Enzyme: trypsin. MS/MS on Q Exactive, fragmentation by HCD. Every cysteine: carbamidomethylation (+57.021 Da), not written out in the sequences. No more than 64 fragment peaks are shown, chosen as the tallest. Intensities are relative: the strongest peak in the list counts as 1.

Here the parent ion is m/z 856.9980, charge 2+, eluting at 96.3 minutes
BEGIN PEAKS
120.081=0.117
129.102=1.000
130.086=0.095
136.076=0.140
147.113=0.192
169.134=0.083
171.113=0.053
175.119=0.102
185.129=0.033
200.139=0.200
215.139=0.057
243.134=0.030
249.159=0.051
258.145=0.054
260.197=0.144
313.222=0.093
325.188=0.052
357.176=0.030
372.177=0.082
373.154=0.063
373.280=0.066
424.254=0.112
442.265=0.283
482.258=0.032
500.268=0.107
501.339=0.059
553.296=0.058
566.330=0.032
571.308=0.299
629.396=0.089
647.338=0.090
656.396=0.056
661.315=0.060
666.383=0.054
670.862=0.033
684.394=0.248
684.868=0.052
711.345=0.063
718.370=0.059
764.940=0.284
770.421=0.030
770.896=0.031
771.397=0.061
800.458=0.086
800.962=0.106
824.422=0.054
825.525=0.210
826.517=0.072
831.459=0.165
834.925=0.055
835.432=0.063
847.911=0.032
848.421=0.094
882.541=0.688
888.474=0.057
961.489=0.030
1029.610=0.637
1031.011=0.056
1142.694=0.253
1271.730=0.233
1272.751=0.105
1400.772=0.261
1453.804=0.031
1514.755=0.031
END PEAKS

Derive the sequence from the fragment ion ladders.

Precursor at m/z 856.9980 and 2+, hence neutral mass 1711.981 Da.

Start at 19.018 (water plus a proton) and follow the y series from the C-terminus:
y1 147.113: +128.095 = K
y2 260.197: +113.084 = L/I
y3 373.280: +113.083 = L/I
y4 501.339: +128.059 = Q
y5 629.396: +128.057 = Q
y7 825.525: +196.129 = a gap that may be P + V (this step gives no order)
y8 882.541: +57.016 = G
y9 1029.610: +147.069 = F
y10 1142.694: +113.084 = L/I
y11 1271.730: +129.036 = E
y12 1400.772: +129.042 = E
Step from the final y ion to the whole peptide (MH+): 312.22 = a mass that would fit R + R

b ladder, starting at 1.007 for a proton, read from the N-terminus:
b2 185.129: +184.122 = a gap that may be A + L/I (this step gives no order)
b3 313.222: +128.093 = K
b4 442.265: +129.043 = E
b5 571.308: +129.043 = E
b6 684.394: +113.086 = L/I
b7 831.459: +147.065 = F
b8 888.474: +57.015 = G
b(n) 1453.804: +565.330 = a gap, left open
From the last b ion up to MH+ less water: 241.17 = a gap that may be K + L/I (this step gives no order)

Sequence with mass gaps: <gap 184.122>KEELFG<gap 196.129>QQLLK. Mass does not tell L from I, so L stands for either.

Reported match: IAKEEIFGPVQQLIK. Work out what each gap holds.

184.122 Da is IA, whose residues add up to 184.121.
196.129 Da is PV, whose residues add up to 196.121.
Whole peptide: calculated 1711.987 Da, measured 1711.981.

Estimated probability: 99%
Peaks accounted for: y1-H2O = 129.102, y8 = 882.541, y9 = 1029.610, b5 = 571.308, y13++ = 764.940, b4 = 442.265, y12 = 1400.772, y10 = 1142.694, b6 = 684.394, y11 = 1271.730, y7 = 825.525, int. AK = 200.139, y1 = 147.113, b7 = 831.459, y2 = 260.197, imm(F) = 120.081, b4-H2O = 424.254, int. KEEI = 500.268, y14++ isotope = 800.962, y1-NH3 = 130.086, b3 = 313.222, y5 = 629.396, y14++ = 800.458, int. EEI = 372.177, y3 = 373.280, y4 = 501.339, b5-H2O = 553.296, b8 = 888.474, int. EI-CO = 215.139, a6 = 656.396, int. KE = 258.145, b6-H2O = 666.383, int. PVQ = 325.188, b2 = 185.129, b12++ = 670.862, int. PVQQL = 566.330, b13 = 1453.804, int. EI = 243.134